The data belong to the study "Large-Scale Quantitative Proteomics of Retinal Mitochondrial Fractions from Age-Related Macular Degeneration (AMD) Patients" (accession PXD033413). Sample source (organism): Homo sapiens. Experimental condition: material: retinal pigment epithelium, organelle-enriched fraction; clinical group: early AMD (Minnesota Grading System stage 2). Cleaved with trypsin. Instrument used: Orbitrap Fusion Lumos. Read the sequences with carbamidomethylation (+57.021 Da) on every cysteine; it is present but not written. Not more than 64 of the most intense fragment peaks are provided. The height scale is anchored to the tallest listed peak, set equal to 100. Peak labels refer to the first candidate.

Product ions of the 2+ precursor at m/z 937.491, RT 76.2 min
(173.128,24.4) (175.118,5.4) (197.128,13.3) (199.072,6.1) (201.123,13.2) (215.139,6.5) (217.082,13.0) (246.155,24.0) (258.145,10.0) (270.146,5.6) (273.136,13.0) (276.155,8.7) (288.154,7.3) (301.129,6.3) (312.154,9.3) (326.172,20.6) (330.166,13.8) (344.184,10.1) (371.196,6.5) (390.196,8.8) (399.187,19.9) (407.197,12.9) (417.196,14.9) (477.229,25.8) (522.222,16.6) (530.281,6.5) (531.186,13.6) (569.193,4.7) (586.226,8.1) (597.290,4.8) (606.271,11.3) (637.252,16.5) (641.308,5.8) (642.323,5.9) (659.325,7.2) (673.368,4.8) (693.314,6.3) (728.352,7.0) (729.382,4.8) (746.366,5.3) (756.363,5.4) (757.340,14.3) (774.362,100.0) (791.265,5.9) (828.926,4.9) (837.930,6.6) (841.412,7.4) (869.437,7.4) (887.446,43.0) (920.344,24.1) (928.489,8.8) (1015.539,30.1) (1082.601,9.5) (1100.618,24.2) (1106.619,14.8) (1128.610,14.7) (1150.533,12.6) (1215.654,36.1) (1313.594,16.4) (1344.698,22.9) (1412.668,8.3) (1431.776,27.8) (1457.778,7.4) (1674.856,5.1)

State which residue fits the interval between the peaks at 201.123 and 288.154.
Here the gap is 87.031, a match for serine (S) with its residue mass of 87.032.

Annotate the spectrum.
276.155: y_2; 390.196: y_3; 477.229: y_4; 606.271: y_5; 774.362: y_7; 887.446: y_8; 1015.539: y_9; 1215.654: y_11; 1344.698: y_12; 1457.778: y_13; 201.123: b_2; 288.154: b_3; 417.196: b_4; 530.281: b_5; 659.325: b_6; 1100.618: b_10; 258.145: y_2-H2O; 757.340: y_7-NH3; 869.437: y_8-H2O; 828.926: y_15-NH3++; 270.146: b_3-H2O; 399.187: b_4-H2O; 641.308: b_6-H2O; 728.352: b_7-H2O; 1082.601: b_10-H2O; 173.128: a_2; 928.489: prec-H2O++; 199.072: internal SE-H2O; 217.082: internal SE; 312.154: internal LSE-H2O; 330.166: internal LSE

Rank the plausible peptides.
SLSELESLKLPAESNEK
How sure: very strong, 99%

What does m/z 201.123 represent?
The signal at m/z 201.123 corresponds to b_2, namely the first 2 residues (SL), charge 1+.